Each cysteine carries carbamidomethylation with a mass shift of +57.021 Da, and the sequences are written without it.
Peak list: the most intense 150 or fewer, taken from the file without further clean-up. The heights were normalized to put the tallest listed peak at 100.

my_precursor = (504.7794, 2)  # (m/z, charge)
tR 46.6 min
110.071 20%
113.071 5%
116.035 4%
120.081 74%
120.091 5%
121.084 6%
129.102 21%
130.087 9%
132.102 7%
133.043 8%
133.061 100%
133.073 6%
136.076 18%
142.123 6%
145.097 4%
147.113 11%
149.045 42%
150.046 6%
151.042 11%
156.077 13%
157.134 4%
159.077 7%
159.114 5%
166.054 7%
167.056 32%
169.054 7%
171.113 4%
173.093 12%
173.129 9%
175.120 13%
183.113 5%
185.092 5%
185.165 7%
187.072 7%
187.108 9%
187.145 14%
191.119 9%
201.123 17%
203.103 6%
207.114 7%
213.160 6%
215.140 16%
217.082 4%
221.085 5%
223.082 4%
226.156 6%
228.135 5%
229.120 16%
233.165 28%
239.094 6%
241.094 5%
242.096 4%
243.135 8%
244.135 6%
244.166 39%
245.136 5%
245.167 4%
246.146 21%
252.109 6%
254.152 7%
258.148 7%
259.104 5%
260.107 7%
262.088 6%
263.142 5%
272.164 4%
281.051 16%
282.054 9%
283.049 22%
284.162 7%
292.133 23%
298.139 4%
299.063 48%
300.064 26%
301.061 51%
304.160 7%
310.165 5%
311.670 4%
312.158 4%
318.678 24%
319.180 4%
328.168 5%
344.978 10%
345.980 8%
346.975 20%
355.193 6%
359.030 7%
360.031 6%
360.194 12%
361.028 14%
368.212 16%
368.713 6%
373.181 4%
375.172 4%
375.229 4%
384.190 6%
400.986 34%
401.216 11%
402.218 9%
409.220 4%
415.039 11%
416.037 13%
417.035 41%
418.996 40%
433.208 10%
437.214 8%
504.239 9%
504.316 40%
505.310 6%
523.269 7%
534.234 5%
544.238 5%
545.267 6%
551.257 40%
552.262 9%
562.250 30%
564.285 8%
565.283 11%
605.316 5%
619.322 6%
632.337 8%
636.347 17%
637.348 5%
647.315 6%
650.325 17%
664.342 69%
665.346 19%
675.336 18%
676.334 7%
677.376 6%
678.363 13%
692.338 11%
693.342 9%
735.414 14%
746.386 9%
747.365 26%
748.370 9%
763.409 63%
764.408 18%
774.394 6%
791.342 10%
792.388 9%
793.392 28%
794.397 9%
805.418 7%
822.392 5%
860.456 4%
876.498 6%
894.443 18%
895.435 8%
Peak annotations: 133.061 (y1), 246.146 (y2), 171.113 (b2), 437.214 (b4), 551.257 (b5), 664.342 (b6), 763.409 (b7), 876.498 (b8), 116.035 (y1-17), 228.135 (y2-18), 229.120 (y2-17), 534.234 (b5-17), 647.315 (b6-17), 746.386 (b7-17), 272.164 (a3), 409.220 (a4), 636.347 (a6), 735.414 (a7), 110.071 (imm(H)), 552.262 (b5 13C), 637.348 (a6 13C), 665.346 (b6 13C), 764.408 (b7 13C)
Sequence: LGEHNIVIN (prob. 0.98)
Mods: none; Elemental formula: C44H73N13O14; Error: +4.2 ppm; Cleavages seen: 6 of 8; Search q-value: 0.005; Peptide ends: one end was not made by the enzyme

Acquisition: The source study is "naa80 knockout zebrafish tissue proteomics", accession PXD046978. Organism: Danio rerio. The sample: material: gut; genotype: wild type. Protein digestion was performed with trypsin. Instrument: Orbitrap Exploris 480 (fragmentation by HCD).